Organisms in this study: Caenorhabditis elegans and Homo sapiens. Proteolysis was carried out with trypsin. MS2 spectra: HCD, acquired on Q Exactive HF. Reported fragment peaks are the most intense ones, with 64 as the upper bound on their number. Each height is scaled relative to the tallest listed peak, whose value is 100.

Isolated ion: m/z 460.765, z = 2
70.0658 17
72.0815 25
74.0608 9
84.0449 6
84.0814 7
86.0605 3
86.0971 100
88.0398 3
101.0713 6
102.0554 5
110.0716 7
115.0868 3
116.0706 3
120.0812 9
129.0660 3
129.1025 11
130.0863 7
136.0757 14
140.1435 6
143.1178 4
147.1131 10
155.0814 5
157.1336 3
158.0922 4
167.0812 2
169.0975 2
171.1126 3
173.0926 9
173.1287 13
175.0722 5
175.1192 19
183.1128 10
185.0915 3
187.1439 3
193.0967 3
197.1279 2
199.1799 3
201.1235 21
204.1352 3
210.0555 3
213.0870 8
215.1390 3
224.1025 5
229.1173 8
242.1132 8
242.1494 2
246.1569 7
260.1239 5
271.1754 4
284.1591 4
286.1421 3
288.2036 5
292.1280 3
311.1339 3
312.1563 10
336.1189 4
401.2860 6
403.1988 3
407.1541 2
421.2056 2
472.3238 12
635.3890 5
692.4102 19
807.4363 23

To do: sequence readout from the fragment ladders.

The precursor's neutral mass is 919.515 Da, given m/z 460.765 and charge 2+.

y series, read from the C-terminus, beginning at water plus a proton (19.018):
y1 175.1192: +156.1014 = R
y2 288.2036: +113.0844 = L/I
y3 401.2860: +113.0824 = L/I
y4 472.3238: +71.0378 = A
y5 635.3890: +163.0652 = Y
y6 692.4102: +57.0212 = G
y7 807.4363: +115.0261 = perhaps D
Taking the last y ion from MH+ leaves 113.09 = L/I

The b-ion series, read from the N-terminus, with a start of 1.007 (one proton):
b2 229.1173: +228.1100 = a gap that could be D + L/I, or E + V, or M + P
b3 286.1421: +57.0248 = G

Result: L{115.0261}GYALLR, incomplete where a mass is shown. L = Leu or Ile.

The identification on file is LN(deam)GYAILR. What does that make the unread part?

115.0261 = N(deam) (calculated 115.027)
Total: 919.513 Da calculated, 919.515 Da from the precursor.

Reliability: very strong, 99%
Assigned peaks:
mz,ion
86.0971,L/I immonium
136.0757,Y immonium
158.0922,y1-17
175.1192,y1
201.1235,a2
229.1173,b2
271.1754,y2-17
286.1421,b3
288.2036,y2
292.1280,internal-GYA
336.1189,internal-N(deam)GY
401.2860,y3
407.1541,internal-N(deam)GYA
472.3238,y4
635.3890,y5
692.4102,y6
807.4363,y7